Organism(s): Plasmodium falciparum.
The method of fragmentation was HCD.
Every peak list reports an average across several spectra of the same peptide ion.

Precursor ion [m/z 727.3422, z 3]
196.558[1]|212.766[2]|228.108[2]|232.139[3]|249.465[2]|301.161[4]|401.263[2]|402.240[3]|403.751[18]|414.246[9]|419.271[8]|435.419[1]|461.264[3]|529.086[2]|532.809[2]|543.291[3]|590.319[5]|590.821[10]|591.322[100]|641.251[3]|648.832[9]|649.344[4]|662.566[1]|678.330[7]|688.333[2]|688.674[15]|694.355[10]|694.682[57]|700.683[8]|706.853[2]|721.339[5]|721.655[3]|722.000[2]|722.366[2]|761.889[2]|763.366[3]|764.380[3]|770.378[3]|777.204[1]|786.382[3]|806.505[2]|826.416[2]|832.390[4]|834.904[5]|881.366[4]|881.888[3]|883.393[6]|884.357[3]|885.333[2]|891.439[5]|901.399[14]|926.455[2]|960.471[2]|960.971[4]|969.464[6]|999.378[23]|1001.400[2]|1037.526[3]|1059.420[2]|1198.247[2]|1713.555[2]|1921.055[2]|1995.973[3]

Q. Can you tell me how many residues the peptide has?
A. 14 residues long.

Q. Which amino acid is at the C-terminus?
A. Lysine, K.

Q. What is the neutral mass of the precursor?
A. Take the m/z, subtract 1.00728, multiply what remains by 3, and you get 2179.005 Da.

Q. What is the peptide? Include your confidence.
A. [iTRAQ4plex]-SS[Phospho]IEQDDPYDK[iTRAQ4plex]DQK[iTRAQ4plex]
Estimated probability: 98%

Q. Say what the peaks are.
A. 591.32 (y7²⁺), 694.68 (precursor-H3PO4³⁺), 999.38 (b7), 403.75 (y4²⁺), 901.40 (b7-H3PO4), 414.25 (b3-H3PO4), 648.83 (y8²⁺), 419.27 (y2), 891.44 (y12²⁺), 834.90 (y11²⁺), 721.34 (precursor-H2O³⁺), 881.37 (b12²⁺), 649.34 (y8²⁺ isotope), 301.16 (b2-H3PO4), 832.39 (b12-H3PO4²⁺), 884.36 (b6), 770.38 (y10²⁺), 641.25 (b4), 402.24 (y2-NH3), 763.37 (int PYDK[iTRAQ4plex]D), 543.29 (b4-H3PO4), 721.66 (precursor-NH3³⁺), 461.26 (y5²⁺), 232.14 (b1), 764.38 (int PYDK[iTRAQ4plex]D isotope), 786.38 (b6-H3PO4), 722.00 (precursor-NH3³⁺ isotope), 806.51 (y4), 401.26 (y2-H2O)

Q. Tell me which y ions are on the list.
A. y2, y4, y5, y7, y8, y10, y11 and y12.

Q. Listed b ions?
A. b1, b4, b6, b7 and b12.